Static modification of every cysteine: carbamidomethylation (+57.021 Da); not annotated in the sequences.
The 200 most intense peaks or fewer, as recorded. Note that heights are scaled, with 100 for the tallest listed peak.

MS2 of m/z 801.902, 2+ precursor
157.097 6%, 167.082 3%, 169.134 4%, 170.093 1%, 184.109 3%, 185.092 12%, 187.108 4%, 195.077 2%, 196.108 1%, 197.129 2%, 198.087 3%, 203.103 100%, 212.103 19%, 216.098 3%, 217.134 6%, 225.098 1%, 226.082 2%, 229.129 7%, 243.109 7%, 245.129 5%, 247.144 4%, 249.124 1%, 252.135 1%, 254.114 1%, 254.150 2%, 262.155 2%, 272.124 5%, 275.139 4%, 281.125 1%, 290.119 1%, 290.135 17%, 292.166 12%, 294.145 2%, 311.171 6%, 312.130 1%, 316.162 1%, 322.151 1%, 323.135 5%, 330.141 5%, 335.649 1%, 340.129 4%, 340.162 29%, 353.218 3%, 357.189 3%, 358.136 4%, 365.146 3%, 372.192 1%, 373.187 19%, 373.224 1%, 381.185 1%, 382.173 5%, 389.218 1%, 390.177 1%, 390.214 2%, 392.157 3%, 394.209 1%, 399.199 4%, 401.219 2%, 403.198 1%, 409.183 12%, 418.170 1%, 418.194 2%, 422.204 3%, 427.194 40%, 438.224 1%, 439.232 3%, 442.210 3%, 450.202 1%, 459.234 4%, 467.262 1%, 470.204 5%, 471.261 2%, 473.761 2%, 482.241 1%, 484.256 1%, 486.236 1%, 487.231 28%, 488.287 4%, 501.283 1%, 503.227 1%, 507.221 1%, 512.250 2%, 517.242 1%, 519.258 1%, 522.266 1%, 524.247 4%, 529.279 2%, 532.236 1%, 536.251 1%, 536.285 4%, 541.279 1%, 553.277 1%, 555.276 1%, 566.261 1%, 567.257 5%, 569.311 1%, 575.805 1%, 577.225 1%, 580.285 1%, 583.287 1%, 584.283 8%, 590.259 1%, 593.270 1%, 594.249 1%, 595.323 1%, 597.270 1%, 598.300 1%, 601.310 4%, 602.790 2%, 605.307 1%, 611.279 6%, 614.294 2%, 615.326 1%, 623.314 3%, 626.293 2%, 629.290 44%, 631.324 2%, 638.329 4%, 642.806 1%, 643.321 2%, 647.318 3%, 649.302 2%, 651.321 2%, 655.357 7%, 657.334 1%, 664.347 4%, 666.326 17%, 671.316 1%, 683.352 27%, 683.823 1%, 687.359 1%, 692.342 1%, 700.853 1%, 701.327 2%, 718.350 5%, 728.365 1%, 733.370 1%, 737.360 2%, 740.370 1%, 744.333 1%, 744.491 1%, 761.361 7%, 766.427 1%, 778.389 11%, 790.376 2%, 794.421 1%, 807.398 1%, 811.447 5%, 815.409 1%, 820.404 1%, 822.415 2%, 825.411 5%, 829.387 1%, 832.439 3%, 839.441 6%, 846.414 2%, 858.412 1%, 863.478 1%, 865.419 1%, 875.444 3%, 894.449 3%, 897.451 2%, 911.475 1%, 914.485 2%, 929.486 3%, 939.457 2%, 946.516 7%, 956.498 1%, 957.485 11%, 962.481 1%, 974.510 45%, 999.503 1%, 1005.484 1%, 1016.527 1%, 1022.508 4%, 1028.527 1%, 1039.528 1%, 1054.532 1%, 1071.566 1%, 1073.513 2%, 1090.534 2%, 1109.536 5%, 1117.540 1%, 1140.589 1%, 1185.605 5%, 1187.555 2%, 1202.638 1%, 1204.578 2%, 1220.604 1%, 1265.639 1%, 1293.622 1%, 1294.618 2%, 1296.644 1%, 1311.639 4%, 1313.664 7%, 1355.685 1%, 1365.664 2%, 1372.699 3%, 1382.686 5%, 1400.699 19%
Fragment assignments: 203.103 -> y2 | 290.135 -> y3 | 418.194 -> y4 | 532.236 -> y5 | 629.290 -> y6 | 728.365 -> y7 | 825.411 -> y8 | 939.457 -> y9 | 1311.639 -> y12 | 292.166 -> b2 | 389.218 -> b3 | 536.285 -> b4 | 664.347 -> b5 | 778.389 -> b6 | 875.444 -> b7 | 438.224 -> b7++ | 974.510 -> b8 | 1071.566 -> b9 | 1185.605 -> b10 | 1313.664 -> b11 | 657.334 -> b11++ | 1400.699 -> b12 | 700.853 -> b12++ | 185.092 -> y2-H2O | 272.124 -> y3-H2O | 611.279 -> y6-H2O | 807.398 -> y8-H2O | 1293.622 -> y12-H2O | 1294.618 -> y12-NH3 | 275.139 -> b2-NH3 | 372.192 -> b3-NH3 | 519.258 -> b4-NH3 | 647.318 -> b5-NH3 | 761.361 -> b6-NH3 | 858.412 -> b7-NH3 | 956.498 -> b8-H2O | 957.485 -> b8-NH3 | 1054.532 -> b9-NH3 | 1296.644 -> b11-NH3 | 1382.686 -> b12-H2O | 692.342 -> b12-NH3++ | 740.370 -> b13-H2O++ | 946.516 -> a8 | 1372.699 -> a12 | 169.134 -> internal PV-CO | 184.109 -> internal NP-CO | 197.129 -> internal PV | 198.087 -> internal QS-H2O | 212.103 -> internal NP | 216.098 -> internal QS | 217.134 -> internal PF-CO | 243.109 -> internal QN | 245.129 -> internal PF | 311.171 -> internal NPV | 312.130 -> internal NQS-H2O | 330.141 -> internal NQS | 340.162 -> internal QNP | 373.187 -> internal PFQ | 373.224 -> internal KPF | 390.177 -> internal FQN | 427.194 -> internal PNQS | 439.232 -> internal QNPV | 487.231 -> internal PFQN | 501.283 -> internal KPFQ | 524.247 -> internal PNQSP | 584.283 -> internal PFQNP | 623.314 -> internal PVPNQS | 683.352 -> internal PFQNPV
Peptide call: YKPFQNPVPNQSPS, probability 99%
Molecular formula: C73H107N19O22
Calculated mass: 1601.7838 Da
Matched intensity: 69%
Source protein: Interleukin-4 receptor subunit alpha (Il4r, P16382)
Measured neutral mass: 1601.789 Da
Order not shown by the fragments: Y1-K2, P13-S14

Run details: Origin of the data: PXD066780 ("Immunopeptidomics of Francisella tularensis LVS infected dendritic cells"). Protease treatment was omitted before the peptides were measured. Note that the instrument was Q Exactive.